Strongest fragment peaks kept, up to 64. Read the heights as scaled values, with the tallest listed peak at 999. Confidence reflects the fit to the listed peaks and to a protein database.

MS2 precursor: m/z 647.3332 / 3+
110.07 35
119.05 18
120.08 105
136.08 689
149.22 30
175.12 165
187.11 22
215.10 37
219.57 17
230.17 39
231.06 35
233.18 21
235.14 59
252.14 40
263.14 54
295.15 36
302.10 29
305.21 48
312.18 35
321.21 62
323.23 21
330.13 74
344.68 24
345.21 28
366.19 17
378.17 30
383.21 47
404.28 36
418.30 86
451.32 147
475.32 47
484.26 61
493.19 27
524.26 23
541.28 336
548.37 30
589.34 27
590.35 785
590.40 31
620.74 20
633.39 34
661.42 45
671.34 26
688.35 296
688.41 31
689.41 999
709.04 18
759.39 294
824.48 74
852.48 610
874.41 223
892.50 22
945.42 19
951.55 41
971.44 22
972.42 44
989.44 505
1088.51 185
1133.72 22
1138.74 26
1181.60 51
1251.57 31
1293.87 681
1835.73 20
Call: (+304.21)-LGDVYVN(+0.98)DAFGTAHR (confidence 99%)
Formula: C80[13C]7H131N21[15N]2O27; Calculated monoisotopic mass: 1938.9760 Da; Mass error: +0.9 ppm; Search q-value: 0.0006; Observed mass: 1938.978 Da
Annotation:
110.07 35 imm(H)
119.05 18 ?
120.08 105 imm(F)
136.08 689 imm(Y)
149.22 30 ?
175.12 165 y1
187.11 22 int. DV-CO
215.10 37 int. DV
219.57 17 ?
230.17 39 ?
231.06 35 int. N(+0.98)D
233.18 21 ?
235.14 59 int. VY-CO
252.14 40 ?
263.14 54 int. VY
295.15 36 y2-NH3
302.10 29 int. N(+0.98)DA
305.21 48 whole tag
312.18 35 y2
321.21 62 ?
323.23 21 ?
330.13 74 int. VN(+0.98)D
344.68 24 y6++
345.21 28 ?
366.19 17 y3-NH3
378.17 30 int. DVY
383.21 47 y3
404.28 36 ?
418.30 86 b1
451.32 147 ?
475.32 47 b2
484.26 61 y4
493.19 27 int. YVN(+0.98)D
524.26 23 y5-NH3
541.28 336 y5
548.37 30 ?
589.34 27 ?
590.35 785 b3
590.40 31 ?
620.74 20 ?
633.39 34 ?
661.42 45 a4
671.34 26 ?
688.35 296 y6
688.41 31 ?
689.41 999 b4
709.04 18 ?
759.39 294 y7
824.48 74 a5
852.48 610 b5
874.41 223 y8
892.50 22 ?
945.42 19 ?
951.55 41 b6
971.44 22 y9-H2O
972.42 44 y9-NH3
989.44 505 y9
1088.51 185 y10
1133.72 22 ?
1138.74 26 ?
1181.60 51 b8
1251.57 31 y11
1293.87 681 ?
1835.73 20 ?

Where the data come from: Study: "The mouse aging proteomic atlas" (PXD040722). The analysed material came from Mus musculus. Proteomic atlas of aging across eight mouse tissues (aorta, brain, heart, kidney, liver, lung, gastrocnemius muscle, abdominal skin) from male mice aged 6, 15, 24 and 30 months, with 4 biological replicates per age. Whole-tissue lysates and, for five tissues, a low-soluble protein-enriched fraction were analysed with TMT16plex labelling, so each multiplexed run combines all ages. Recorded for this sample: strain: C57BL/6J; genotype: wild type; mixed in run: ages 6, 15, 24 and 30 months. The proteins were cleaved with trypsin. Spectra from Orbitrap Fusion Lumos.